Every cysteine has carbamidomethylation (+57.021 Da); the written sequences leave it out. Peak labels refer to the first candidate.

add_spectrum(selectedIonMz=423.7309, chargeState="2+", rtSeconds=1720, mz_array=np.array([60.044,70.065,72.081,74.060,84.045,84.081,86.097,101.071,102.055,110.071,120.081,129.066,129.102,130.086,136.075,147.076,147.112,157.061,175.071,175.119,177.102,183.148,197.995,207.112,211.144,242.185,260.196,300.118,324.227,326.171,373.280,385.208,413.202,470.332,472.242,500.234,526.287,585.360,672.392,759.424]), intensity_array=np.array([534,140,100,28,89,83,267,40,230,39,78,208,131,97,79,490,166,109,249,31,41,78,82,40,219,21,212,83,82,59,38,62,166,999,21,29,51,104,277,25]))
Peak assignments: 147.112 y1 +K | 260.196 y2 +I | 373.280 y3 +L | 470.332 y4 +P | 585.360 y5 +D | 672.392 y6 +S | 759.424 y7 +S | 175.071 b2 +SS | 129.102 y1-H2O | 130.086 y1-NH3 | 242.185 y2-H2O | 157.061 b2-H2O | 60.044 a1 | 147.076 a2 | 183.148 internal PL-CO | 211.144 internal PL | 300.118 internal SDP | 324.227 internal PLI | 326.171 internal DPL | 413.202 internal SDPL | 70.065 immonium P | 84.081 immonium K-NH3 | 86.097 immonium L/I
Candidate sequences:
* SSSDPLIK, near certain, 99%
PTMs: none; Theoretical neutral mass: 845.4494 Da; Mass error: -2.6 ppm; Share of listed intensity explained: 79%; Measured neutral mass: 845.447 Da

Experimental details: The sample analysed here came from Schistosoma mansoni. The peptides result from digestion with trypsin. Source instrument: Q Exactive HF.